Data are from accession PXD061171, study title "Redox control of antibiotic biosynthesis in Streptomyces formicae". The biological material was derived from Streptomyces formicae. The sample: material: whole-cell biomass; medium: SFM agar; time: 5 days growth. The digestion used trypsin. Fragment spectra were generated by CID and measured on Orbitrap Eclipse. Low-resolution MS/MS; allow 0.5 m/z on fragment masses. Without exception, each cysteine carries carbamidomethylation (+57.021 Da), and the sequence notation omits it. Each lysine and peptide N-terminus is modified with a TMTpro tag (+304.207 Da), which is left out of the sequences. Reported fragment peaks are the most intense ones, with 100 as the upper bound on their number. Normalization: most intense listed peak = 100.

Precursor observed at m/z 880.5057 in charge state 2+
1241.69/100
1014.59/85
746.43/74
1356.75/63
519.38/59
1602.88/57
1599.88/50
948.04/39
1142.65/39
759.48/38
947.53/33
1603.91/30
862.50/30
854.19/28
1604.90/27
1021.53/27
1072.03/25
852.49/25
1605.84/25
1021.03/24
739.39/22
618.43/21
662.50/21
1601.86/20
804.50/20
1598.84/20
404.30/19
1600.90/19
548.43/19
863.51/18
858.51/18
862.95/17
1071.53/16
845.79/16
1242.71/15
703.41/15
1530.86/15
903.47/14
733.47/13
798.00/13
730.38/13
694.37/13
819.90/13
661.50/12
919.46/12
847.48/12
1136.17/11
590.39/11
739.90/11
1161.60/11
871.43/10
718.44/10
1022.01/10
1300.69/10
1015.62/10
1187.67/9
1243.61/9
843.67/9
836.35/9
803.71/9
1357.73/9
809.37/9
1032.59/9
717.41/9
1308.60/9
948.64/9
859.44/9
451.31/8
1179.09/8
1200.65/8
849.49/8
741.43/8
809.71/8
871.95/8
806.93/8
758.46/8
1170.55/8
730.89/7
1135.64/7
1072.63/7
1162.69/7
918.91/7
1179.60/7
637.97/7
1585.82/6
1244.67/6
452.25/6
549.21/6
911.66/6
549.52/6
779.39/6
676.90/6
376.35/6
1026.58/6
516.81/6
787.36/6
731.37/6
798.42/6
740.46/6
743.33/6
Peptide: VDVQPTGWLATLR, very strong, 99%
Modified residues: only the fixed ones; Elemental formula: C74[13C]7H131N19[15N]2O22; Calculated mass: 1758.9953 Da; Error: +0.9 ppm; Explained intensity: 36%; Bonds covered: 8 of 12; Neutral mass: 1758.997 Da
Annotation: 759.48 (y6) | 1014.59 (y9) | 1142.65 (y10) | 1241.69 (y11) | 1356.75 (y12) | 404.30 (b1) | 519.38 (b2) | 618.43 (b3) | 746.43 (b4) | 1187.67 (b8) | 1300.69 (b9) | 1585.82 (b12) | 741.43 (y6-H2O) | 798.42 (y7-H2O) | 1170.55 (b8-NH3) | 376.35 (a1) | 590.39 (a3) | 718.44 (a4) | 871.43 (parent-H2O(2+)) | 1015.62 (y9+i) | 1242.71 (y11+i) | 1357.73 (y12+i)